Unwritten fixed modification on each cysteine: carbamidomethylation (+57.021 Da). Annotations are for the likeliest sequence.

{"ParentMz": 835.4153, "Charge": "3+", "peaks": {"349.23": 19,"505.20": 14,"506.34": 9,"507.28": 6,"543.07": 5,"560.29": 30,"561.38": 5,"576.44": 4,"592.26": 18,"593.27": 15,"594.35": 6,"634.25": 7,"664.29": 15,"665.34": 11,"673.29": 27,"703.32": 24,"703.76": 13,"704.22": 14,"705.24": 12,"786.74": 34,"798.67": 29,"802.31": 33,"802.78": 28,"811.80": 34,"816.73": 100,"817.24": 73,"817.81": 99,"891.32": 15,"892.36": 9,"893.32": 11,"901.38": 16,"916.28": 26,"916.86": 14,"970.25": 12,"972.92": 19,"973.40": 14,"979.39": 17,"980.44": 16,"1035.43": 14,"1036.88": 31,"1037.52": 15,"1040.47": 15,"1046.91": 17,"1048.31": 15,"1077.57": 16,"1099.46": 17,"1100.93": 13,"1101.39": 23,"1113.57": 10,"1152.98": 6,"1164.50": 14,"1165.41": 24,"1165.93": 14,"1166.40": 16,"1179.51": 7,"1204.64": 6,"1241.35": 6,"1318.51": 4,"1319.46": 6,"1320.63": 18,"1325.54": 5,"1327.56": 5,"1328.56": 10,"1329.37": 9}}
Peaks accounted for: y4 at 560.29 | y5 +L at 673.29 | y6 +I at 786.74 | y7 +D at 901.38 | y8 +F at 1048.31 | y9 +M at 1179.51 | y11^2+ +PE at 703.32 | y20^2+ at 1152.98 | b8 at 798.67 | b11 +EGD at 1099.46 | b13 +PE at 1325.54 | b15^2+ +MF at 802.31 | b17^2+ +DI at 916.86 | b18^2+ +L at 972.92 | b19^2+ +Q at 1036.88 | b20^2+ +Q at 1101.39 | b21^2+ +E at 1165.93 | y4 iso1 at 561.38
Call: SLVSKPVSEGDPEMFDILQQER
How sure: 0.99
Modifications: none
Chemical formula: C108H174N28O38S
Monoisotopic mass: 2503.2265 Da
Precursor error: -1.0 ppm
Share of listed intensity explained: 29%
Cleavages seen: 12 of 21
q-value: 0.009
Source protein: Serine hydroxymethyltransferase, mitochondrial (SHM1, P37292)
Position in protein: 27-48
Protein's organism: Saccharomyces cerevisiae
Neutral mass: 2503.224 Da
Specificity: one end was not made by the enzyme

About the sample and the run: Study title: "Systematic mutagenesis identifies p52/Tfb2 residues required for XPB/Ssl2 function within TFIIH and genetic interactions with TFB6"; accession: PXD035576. The sample was taken from Saccharomyces cerevisiae. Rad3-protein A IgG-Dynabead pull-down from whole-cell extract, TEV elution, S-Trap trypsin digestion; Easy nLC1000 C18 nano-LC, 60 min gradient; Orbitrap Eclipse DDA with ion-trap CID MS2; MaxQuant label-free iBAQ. Digestion enzyme: trypsin. Source instrument: Orbitrap Eclipse. Low-resolution MS/MS; allow 0.5 m/z on fragment masses.